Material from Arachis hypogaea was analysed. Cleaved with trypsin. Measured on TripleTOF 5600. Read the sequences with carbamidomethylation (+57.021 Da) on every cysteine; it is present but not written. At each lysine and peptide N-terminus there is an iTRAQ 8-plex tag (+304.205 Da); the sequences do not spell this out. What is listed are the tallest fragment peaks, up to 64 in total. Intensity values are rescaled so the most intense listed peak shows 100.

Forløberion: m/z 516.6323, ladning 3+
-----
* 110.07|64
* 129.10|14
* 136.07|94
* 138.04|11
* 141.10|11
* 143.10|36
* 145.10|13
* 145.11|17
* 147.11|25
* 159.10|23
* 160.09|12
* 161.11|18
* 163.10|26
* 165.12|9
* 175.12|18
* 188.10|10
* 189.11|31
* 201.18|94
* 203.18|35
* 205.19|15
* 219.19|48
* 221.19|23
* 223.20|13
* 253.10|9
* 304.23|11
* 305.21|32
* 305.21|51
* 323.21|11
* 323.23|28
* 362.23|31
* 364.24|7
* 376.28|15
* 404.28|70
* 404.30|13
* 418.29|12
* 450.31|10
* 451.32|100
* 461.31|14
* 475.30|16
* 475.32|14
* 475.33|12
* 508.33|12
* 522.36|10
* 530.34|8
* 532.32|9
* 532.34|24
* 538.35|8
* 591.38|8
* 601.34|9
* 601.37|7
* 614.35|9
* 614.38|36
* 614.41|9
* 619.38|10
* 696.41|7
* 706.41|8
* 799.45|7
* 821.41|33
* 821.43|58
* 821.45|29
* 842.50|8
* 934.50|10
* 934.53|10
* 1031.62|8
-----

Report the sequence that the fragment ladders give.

Given a precursor m/z of 516.6323 and a charge of 3+, the neutral mass equals 1546.875 Da.

y series, C-terminal residue first, counted from water plus a proton (19.018):
y1 451.32: +432.30 = K(+304.21)
y2 614.38: +163.06 = Y
y4 842.50: +228.12 = a gap (could be D + L/I, or E + V, in either order)
The gap from the last y ion to the whole peptide (MH+) is 705.38, which corresponds to an unresolved gap

b ladder from the N-terminus, baseline proton = 1.007:
b1 404.28: +403.27 = V with the terminal +304.21
b2 475.32: +71.04 = A
b3 532.34: +57.02 = G
b4 619.38: +87.04 = S
b5 706.41: +87.03 = S
b6 821.43: +115.02 = D
b7 934.53: +113.10 = L/I
Last b ion to whole peptide (MH+, less water): 595.34 = an unresolved gap

With a calculated mass of 1546.882 Da, VAGSSDLYK is the matched peptide. The ladders do not distinguish L from I.

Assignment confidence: 99%
Peak identities:
- 451.32: y1
- 614.38: y2
- 364.24: y3^2
- 842.50: y4
- 404.28: b1
- 475.32: b2
- 532.34: b3
- 619.38: b4
- 706.41: b5
- 821.43: b6
- 934.53: b7
- 601.37: b4-H2O
- 376.28: a1
- 591.38: a4
- 136.07: immonium Y
- 305.21: whole tag